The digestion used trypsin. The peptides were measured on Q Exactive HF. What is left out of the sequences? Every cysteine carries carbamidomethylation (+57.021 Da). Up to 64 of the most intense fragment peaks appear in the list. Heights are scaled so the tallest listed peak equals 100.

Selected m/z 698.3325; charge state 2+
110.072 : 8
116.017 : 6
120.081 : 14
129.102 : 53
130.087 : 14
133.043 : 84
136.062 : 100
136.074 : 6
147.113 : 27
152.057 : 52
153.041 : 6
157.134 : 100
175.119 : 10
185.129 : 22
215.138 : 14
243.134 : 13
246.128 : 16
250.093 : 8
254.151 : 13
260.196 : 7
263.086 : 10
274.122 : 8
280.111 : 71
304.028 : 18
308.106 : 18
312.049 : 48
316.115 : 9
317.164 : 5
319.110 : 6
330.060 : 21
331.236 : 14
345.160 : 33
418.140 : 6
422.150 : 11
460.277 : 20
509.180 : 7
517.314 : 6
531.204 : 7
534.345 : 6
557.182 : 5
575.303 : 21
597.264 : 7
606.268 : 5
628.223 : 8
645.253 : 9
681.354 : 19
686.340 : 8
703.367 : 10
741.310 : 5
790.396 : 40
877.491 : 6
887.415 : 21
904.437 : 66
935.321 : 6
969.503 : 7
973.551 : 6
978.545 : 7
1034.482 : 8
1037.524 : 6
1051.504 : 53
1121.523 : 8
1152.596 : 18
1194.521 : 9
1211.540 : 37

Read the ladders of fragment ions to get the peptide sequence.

The uncharged mass of the precursor at m/z 698.3325 (2+) is 1394.650 Da.

y ladder from the C-terminus, baseline water + proton = 19.018:
y1 147.113: +128.095 = K
y2 260.196: +113.083 = L/I
y3 331.236: +71.040 = A
y4 460.277: +129.041 = E
y5 575.303: +115.026 = D
y6 703.367: +128.064 = Q
y7 790.396: +87.029 = S
y8 904.437: +114.041 = N
y9 1051.504: +147.067 = F
y10 1211.540: +160.036 = C(+57.02)
Last y ion to MH+: 184.12 = maybe A + L/I; order not shown

Series: b; read from: N-terminus; start: a proton (1.007):
b2 185.129: +184.122 = maybe A + L/I; order not shown
b3 345.160: +160.031 = C(+57.02)
b5 606.268: +261.108 = maybe F + N; order not shown

These singly charged ions give only part of the sequence: (184.122 Da)CFNSQDEALK. L = Leu or Ile.

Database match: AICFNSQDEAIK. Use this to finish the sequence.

- AI: calculated 184.121, observed 184.122
Whole peptide: calculated 1394.650 Da, measured 1394.650.

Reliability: 0.99
Assignments:
147.113: y1
260.196: y2
331.236: y3
460.277: y4
575.303: y5
703.367: y6
790.396: y7
904.437: y8
1051.504: y9
1211.540: y10
185.129: b2
345.160: b3
606.268: b5
129.102: y1-H2O
130.087: y1-NH3
686.340: y6-NH3
887.415: y8-NH3
1034.482: y9-NH3
1194.521: y10-NH3
597.264: y10-H2O++
157.134: a2
317.164: a3
246.128: internal-IC-CO
274.122: internal-IC
280.111: internal-CF-CO
308.106: internal-CF
316.115: internal-DEA
422.150: internal-CFN
509.180: internal-CFNS
120.081: immonium F
133.043: immonium C(cam)